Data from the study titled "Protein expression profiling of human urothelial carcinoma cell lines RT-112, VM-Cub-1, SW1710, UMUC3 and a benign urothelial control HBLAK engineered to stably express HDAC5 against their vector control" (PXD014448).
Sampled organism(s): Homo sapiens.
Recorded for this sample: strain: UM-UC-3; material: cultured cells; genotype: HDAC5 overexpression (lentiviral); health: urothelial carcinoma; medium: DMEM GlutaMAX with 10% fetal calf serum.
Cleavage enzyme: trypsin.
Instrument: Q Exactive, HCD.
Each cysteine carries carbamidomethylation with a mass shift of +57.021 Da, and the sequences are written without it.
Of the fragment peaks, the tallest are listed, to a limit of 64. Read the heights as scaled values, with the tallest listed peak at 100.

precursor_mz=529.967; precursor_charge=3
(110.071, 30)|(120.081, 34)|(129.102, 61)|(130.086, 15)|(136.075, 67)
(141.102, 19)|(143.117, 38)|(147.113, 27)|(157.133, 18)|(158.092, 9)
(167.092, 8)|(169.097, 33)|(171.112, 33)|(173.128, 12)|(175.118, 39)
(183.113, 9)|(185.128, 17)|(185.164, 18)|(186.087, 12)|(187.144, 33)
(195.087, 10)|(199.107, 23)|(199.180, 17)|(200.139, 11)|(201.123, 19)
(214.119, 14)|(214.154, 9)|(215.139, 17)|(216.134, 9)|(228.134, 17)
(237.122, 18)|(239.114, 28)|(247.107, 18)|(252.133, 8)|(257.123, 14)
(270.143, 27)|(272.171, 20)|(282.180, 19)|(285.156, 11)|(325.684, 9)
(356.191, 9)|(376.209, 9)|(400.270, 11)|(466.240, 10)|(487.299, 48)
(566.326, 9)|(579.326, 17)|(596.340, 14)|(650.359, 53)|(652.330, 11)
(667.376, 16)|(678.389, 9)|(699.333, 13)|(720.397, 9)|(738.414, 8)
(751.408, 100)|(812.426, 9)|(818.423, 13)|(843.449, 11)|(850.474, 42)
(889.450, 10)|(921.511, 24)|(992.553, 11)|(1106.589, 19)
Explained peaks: 175.12 = y1, 272.17 = y2, 400.27 = y3, 487.30 = y4, 650.36 = y5, 325.68 = y5++, 751.41 = y6, 376.21 = y6++, 850.47 = y7, 921.51 = y8, 992.55 = y9, 1106.59 = y10, 199.11 = b2, 270.14 = b3, 596.34 = b6, 667.38 = b7, 738.41 = b8, 158.09 = y1-NH3, 252.13 = b3-H2O, 720.40 = b8-H2O, 171.11 = a2, 141.10 = int(PA-CO), 157.13 = int(AL-CO), 169.10 = int(PA), 173.13 = int(VT-CO), 183.11 = int(VT-H2O), 185.13 = int(AL), 186.09 = int(NA), 201.12 = int(VT), 214.12 = int(VN), 216.13 = int(SK), 257.12 = int(NAA), 282.18 = int(PAL), 285.16 = int(VNA), 356.19 = int(VNAA), 566.33 = int(PALVNA), 136.08 = imm(Y)
Top hit: TPALVNAAVTYSKPR (0.99)
PTMs: none
Elemental formula: C71H118N20O21
Calculated mass: 1586.8780 Da
Matched intensity: 62%
Bonds covered: 12 of 14
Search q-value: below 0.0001
Protein's organism: Homo sapiens
Neutral mass: 1586.879 Da
Stretches of unproven order: T1-P2, L4-V5